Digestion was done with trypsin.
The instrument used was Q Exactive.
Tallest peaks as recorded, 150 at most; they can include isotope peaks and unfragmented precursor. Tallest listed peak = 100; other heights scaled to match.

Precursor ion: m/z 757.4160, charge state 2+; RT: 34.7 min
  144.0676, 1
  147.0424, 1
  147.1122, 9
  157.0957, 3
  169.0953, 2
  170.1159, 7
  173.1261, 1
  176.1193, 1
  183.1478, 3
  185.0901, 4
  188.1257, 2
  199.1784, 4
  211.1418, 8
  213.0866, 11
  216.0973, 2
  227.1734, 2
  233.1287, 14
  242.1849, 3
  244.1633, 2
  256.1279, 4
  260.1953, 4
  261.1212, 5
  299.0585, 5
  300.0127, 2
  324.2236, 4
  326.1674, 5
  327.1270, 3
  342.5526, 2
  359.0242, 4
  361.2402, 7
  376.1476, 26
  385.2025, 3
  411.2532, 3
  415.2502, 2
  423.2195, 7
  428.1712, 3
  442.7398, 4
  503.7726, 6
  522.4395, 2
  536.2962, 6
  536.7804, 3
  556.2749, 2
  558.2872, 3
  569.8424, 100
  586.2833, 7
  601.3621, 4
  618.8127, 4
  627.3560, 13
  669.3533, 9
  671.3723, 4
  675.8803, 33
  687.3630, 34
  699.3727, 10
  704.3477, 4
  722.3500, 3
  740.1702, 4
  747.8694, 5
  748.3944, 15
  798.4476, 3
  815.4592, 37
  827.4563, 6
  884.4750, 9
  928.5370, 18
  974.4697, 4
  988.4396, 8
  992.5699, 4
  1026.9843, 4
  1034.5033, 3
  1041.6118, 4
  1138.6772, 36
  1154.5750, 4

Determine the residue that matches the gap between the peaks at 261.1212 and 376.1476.
A difference of 115.0264 is observed; it matches aspartate (D), residue mass 115.0269.

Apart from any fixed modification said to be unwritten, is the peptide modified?
Nope.

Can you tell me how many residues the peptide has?
Length: 13 residues.

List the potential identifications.
* YPDPLIKPNDTIK (0.99)

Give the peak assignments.
| m/z | ion |
|---|---|
| 147.1122 | y1 |
| 260.1953 | y2 |
| 361.2402 | y3 |
| 687.3630 | y6 |
| 815.4592 | y7 |
| 928.5370 | y8 |
| 1041.6118 | y9 |
| 1138.6772 | y10 |
| 569.8424 | y10 2+ |
| 627.3560 | y11 2+ |
| 675.8803 | y12 2+ |
| 261.1212 | b2 |
| 376.1476 | b3 |
| 586.2833 | b5 |
| 699.3727 | b6 |
| 827.4563 | b7 |
| 242.1849 | y2-H2O |
| 669.3533 | y6-H2O |
| 618.8127 | b11-H2O 2+ |
| 233.1287 | a2 |
| 558.2872 | a5 |
| 671.3723 | a6 |
| 183.1478 | internal PL-CO |
| 185.0901 | internal PD-CO |
| 199.1784 | internal LI-CO |
| 211.1418 | internal PL |
| 213.0866 | internal PD |
| 227.1734 | internal LI |
| 324.2236 | internal PLI |
| 326.1674 | internal DPL |
| 327.1270 | internal PND |
| 423.2195 | internal PDPL |

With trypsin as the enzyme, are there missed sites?
Zero missed sites.

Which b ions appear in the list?
b2, b3, b5, b6 and b7.